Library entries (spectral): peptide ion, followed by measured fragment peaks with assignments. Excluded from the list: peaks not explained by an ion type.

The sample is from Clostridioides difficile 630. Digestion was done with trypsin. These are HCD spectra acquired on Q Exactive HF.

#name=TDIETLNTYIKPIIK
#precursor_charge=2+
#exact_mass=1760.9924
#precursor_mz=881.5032
470.334 999 y4
217.081 972 b2
1089.679 542 y9
189.087 516 a2
129.102 462 y1-H2O
136.076 405 imm Y
598.431 365 y5
1303.799 358 y11
330.166 301 b3
147.113 282 y1
542.248 278 b5-H2O
260.197 164 y2
492.246 159 int LNTY
975.622 153 y8
711.509 147 y6
1202.745 132 y10
560.251 117 b5
130.086 104 y1-NH3
874.577 97 y7
459.208 96 b4
1432.836 94 y12
716.914 91 y12^2
379.161 81 int NTY
242.187 77 y2-H2O
452.326 74 y4-H2O
Probability correct: 0.99

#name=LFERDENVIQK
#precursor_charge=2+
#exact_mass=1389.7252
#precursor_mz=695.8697
1003.484 999 b8
1116.568 787 b9
258.145 678 y2-NH3
129.102 637 y1-H2O
975.493 616 a8
904.418 589 b7
147.113 531 y1
1088.570 472 a9
257.161 352 y2-H2O
130.087 347 y1-NH3
120.082 307 imm F
275.171 299 y2
1244.630 286 b10
233.164 209 a2
388.253 173 y3
687.351 166 parent-NH3^2
790.366 94 b6
101.071 93 imm Q
261.158 60 b2
242.149 56 int IQ
Probability correct: 0.99

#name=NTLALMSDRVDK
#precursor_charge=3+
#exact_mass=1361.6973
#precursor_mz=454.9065
850.409 999 y7
719.370 958 y6
157.134 717 int LA-CO
517.769 544 y9^2
482.250 498 y8^2
425.708 459 y7^2
185.129 455 int LA
188.103 424 a2
129.103 356 y1-H2O
147.113 344 y1
963.498 335 y8
216.098 307 b2
130.087 300 y1-NH3
187.144 295 int TL-CO
197.129 278 int TL-H2O
104.053 205 imm M
1034.524 168 y9
574.314 161 y10^2
517.310 160 y4
198.087 156 b2-H2O
701.358 133 y6-H2O
632.336 131 y5
832.400 123 y7-H2O
215.139 102 int TL
311.172 83 b3-H2O
298.214 79 int LAL
286.174 41 int TLA
329.181 41 b3
371.204 37 int DRV
360.189 37 y6^2
268.167 33 int TLA-H2O
382.210 32 b4-H2O
Probability correct: 0.99

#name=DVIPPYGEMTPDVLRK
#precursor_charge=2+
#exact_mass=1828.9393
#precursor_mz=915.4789
751.887 999 y13^2
215.103 195 b2
1502.763 184 y13
187.108 150 a2
515.367 106 y4
1406.724 100 y12 M+1
703.362 94 y12^2
1405.716 92 y12
1145.594 83 y10
727.451 81 y6
743.382 76 y13-NH3^2
136.076 69 imm Y
129.103 50 y1-H2O
233.129 32 int PY-CO
742.890 32 y13-H2O^2
959.541 31 y8
828.499 31 y7
1308.659 29 y11
358.178 27 int PPY
261.125 24 int PY
312.155 21 int PDV
328.183 19 b3
654.834 16 y11^2
Probability correct: 0.99